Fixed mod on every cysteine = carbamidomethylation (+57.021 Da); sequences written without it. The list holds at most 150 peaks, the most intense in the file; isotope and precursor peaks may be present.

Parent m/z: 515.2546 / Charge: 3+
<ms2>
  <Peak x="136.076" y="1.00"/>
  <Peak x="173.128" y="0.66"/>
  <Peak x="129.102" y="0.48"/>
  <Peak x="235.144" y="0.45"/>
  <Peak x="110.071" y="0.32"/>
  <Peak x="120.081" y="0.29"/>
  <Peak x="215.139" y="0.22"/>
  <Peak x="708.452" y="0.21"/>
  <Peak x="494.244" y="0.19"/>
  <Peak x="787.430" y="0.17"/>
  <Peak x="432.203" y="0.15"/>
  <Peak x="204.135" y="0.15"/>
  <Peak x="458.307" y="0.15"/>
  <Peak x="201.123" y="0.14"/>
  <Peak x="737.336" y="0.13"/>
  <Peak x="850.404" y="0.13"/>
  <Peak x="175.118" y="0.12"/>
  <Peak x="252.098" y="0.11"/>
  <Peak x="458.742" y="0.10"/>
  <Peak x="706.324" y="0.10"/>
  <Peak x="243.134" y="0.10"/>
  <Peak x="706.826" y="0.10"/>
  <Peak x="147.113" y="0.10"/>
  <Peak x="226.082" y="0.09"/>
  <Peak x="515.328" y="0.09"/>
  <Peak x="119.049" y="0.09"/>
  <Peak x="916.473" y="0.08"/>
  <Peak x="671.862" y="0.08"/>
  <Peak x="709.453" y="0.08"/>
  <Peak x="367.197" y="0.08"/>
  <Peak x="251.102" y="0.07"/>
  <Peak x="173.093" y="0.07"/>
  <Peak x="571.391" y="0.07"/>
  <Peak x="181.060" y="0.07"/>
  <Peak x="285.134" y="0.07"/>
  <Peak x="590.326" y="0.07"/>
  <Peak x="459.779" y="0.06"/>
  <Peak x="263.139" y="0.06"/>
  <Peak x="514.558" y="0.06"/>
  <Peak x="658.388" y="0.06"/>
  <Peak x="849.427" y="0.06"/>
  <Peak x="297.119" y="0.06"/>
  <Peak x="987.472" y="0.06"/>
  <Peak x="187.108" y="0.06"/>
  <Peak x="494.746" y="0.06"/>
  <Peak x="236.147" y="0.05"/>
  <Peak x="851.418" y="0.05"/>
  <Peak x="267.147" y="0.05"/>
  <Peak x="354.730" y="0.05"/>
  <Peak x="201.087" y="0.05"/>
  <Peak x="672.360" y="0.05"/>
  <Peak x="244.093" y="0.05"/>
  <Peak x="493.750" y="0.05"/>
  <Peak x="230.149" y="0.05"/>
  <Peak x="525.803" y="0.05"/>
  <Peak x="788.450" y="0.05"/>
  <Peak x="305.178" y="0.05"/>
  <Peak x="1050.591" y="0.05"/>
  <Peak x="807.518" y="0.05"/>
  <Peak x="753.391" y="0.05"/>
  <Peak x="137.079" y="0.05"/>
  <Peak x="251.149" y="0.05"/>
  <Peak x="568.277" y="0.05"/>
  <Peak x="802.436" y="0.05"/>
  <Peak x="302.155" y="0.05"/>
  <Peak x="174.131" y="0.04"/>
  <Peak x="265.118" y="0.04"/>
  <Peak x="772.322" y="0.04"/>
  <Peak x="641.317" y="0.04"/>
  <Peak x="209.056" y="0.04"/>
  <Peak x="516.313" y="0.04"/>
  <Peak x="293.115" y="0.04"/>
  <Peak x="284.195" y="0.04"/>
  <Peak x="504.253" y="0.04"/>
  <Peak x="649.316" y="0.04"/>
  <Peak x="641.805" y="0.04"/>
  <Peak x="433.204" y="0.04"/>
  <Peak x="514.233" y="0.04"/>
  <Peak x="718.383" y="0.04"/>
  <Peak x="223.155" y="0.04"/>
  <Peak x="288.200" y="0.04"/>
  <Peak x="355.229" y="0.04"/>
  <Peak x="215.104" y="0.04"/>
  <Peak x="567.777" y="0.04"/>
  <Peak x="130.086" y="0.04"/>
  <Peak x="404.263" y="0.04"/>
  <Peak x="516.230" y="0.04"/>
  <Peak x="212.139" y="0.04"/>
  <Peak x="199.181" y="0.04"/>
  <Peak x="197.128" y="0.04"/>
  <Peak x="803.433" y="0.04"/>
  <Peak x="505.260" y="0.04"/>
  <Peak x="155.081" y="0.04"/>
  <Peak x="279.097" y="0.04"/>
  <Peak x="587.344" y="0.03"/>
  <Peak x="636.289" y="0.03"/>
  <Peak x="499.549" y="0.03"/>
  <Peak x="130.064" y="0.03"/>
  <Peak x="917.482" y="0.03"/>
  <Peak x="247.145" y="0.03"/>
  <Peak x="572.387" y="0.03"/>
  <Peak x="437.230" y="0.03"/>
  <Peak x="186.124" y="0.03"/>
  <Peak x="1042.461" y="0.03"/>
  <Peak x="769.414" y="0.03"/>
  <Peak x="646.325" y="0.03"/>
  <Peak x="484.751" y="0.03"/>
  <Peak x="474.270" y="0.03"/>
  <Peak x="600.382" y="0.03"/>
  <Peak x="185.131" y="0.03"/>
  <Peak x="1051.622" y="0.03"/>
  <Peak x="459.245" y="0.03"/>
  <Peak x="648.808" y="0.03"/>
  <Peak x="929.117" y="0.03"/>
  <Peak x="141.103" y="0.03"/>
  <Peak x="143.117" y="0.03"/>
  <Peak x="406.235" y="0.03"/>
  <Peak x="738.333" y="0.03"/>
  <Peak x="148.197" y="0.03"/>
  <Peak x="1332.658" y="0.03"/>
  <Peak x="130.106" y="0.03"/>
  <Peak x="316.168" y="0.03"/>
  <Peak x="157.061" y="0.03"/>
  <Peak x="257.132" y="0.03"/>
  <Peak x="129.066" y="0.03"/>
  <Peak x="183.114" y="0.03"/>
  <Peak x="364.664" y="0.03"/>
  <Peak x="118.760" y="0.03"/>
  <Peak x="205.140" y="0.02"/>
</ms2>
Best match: YVFFHITDDTTKG
How sure: 0.99
Competing matches: -
PTMs: none | Backbone bonds with an ion: 9 of 12 | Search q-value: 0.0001 | Source protein: YhbB (BATR1942_02055, A0ABM5LU77) | Residues: 308-320 | Neutral mass: 1542.742 Da
Labelled peaks:
- y2 +KG, 204.135
- y3 +T, 305.178
- y4 +T, 406.235
- y6 +DD, 636.289
- y7 +T, 737.336
- y8 +I, 850.404
- y9 +H, 987.472
- y9++, 494.244
- y10++ +F, 567.777
- y11++ +F, 641.317
- b2 +YV, 263.139
- y2-H2O, 186.124
- y2-NH3, 187.108
- a2, 235.144
- int(FFH), 432.203
- imm H, 110.071
- imm F, 120.081
- imm Y, 136.076
- imm Y M+1, 137.079
- y2 M+1, 205.140
- a2 M+1, 236.147
- int(FFH) M+1, 433.204
- y9++ M+1, 494.746
- y10++ M+1, 568.277
- y7 M+1, 738.333
Looks chimeric with: SLYEDQVHIGIIR (3+, m/z 514.95): y1 175.118, b2 201.123, y4 458.307, y5 571.391, y6 708.452, y7 807.518

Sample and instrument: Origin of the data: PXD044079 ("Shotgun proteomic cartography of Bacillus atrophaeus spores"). Sample source (organism): Bacillus atrophaeus ATCC 9372. Recorded for this sample: strain: ATCC 9372; material: spores; extract: SDS-PAGE single band, trypsin digest. Proteolysis: trypsin. Spectra were acquired on Q Exactive HF.